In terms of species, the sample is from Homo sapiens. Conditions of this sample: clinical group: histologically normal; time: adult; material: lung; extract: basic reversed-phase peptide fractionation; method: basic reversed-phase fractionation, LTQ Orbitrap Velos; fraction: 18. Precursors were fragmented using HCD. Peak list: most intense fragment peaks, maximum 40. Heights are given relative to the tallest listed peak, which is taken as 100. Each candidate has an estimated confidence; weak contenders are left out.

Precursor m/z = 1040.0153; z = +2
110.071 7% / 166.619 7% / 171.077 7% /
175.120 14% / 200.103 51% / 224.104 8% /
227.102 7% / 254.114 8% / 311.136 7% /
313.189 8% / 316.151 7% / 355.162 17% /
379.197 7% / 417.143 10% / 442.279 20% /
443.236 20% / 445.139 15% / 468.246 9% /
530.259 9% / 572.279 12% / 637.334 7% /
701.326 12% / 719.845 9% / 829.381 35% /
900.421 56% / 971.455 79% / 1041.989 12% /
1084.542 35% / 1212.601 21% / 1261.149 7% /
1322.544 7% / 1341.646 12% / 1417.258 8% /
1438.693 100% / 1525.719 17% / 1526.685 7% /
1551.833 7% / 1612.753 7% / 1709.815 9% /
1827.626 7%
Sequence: AQLGPSSPEQLAAGAEEGGGPR (99%)
PTMs: none | Molecular formula: C86H139N27O33 | Theoretical neutral mass: 2078.0029 Da | Explained intensity: 75% | Cleavages seen: 16 of 21 | Species: Homo sapiens
Annotation: [(1438.693, "y15"), (971.455, "y11"), (900.421, "y10"), (200.103, "b2"), (829.381, "y9"), (1084.542, "y12"), (1212.601, "y13"), (443.236, "y5"), (355.162, "internal-PEQ"), (1525.719, "y16"), (175.120, "y1"), (701.326, "y7"), (1341.646, "y14"), (572.279, "y6"), (1709.815, "y18"), (719.845, "y15^2"), (468.246, "internal-PEQL"), (313.189, "b3"), (1612.753, "y17"), (227.102, "internal-PE")]